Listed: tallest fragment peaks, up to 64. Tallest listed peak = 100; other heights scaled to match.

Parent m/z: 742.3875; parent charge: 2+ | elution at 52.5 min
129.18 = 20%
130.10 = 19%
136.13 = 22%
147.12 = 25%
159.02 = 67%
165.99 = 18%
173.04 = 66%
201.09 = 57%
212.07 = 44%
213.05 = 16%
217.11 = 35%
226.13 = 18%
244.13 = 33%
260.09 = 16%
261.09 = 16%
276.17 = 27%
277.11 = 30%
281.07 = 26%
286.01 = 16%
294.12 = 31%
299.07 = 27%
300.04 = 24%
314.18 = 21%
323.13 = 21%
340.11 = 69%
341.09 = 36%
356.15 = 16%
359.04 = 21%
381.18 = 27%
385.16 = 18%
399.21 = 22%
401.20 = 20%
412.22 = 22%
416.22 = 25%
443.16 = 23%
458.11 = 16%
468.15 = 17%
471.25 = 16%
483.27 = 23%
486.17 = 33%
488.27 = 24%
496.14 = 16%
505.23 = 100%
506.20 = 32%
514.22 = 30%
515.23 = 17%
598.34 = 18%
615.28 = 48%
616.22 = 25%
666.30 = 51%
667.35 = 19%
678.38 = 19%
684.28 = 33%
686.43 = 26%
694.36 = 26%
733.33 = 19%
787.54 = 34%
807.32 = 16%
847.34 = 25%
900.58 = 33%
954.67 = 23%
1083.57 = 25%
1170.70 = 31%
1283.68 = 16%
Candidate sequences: {"SLLSEFIYDATPK": "99%"}
Mods: none | Chemical formula: C69H106N14O22 | Precursor error: -0.1 ppm | Protein: Uncharacterized protein (Ccel_1475, B8I203) | Protein positions: 206-218 | Cleavage: one end was not made by the enzyme
Peak identities: 129.18 is y_1-H2O | 136.13 is Imm-Y | 147.12 is y_1 | 173.04 is a_2 | 201.09 is b_2 | 226.13 is y_2-H2O | 244.13 is y_2 | 286.01 is a_3 | 314.18 is b_3 | 399.21 is y_4-NH3 | 401.20 is b_4 | 416.22 is y_4 | 514.22 is y_5-NH3 | 694.36 is y_6 | 733.33 is precursor-H2O 2+ | 807.32 is y_7 | 954.67 is y_8 | 1083.57 is y_9 | 1170.70 is y_10 | 1283.68 is y_11

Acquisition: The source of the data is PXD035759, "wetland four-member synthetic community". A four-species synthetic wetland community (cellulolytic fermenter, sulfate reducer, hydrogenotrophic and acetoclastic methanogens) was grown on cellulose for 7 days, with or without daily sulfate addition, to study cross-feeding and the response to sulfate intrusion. Digestion: trypsin. Fragmentation was carried out by HCD, with LTQ Orbitrap Elite as the instrument. MS2 resolution: low (0.5 m/z tolerance).